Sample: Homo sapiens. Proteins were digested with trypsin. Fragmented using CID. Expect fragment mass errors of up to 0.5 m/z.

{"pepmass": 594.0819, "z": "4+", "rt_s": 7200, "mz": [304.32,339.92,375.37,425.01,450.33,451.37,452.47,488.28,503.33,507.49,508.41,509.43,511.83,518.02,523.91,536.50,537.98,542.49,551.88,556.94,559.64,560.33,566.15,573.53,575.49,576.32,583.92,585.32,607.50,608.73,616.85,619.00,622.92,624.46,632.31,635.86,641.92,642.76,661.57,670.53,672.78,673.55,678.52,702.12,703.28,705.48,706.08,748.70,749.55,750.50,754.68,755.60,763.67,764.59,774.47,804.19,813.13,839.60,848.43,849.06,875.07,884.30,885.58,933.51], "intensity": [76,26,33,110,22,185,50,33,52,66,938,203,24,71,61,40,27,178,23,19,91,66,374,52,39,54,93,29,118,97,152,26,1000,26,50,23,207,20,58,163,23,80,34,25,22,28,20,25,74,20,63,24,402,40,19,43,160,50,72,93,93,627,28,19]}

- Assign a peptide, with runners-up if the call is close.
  {"EDLYEAADK[TMTpro]WVAAVGK[TMTpro]": "99%"}

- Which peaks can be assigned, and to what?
  y1 +K[TMTpro] at 451.37, y2 +G at 508.41, y3 +V at 607.50, y4 +A at 678.52, y5 +A at 749.55, y6++ +V at 425.01, b9++ at 670.53, b10++ +W at 763.67, b11++ +V at 813.13, b13++ +AA at 884.30, b5-H2O at 632.31, b13-H2O++ at 875.07, y1 13C at 452.47, y2 13C at 509.43, y5 13C at 750.50

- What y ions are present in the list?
  y1, y2, y3, y4, y5 and y6.

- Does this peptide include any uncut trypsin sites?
  The number of missed sites is 1: after K9.

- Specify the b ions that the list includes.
  b9, b10, b11 and b13.

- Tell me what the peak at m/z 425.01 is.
  m/z 425.01 represents y6++, namely the last 6 residues (VAAVGK), charge 2+.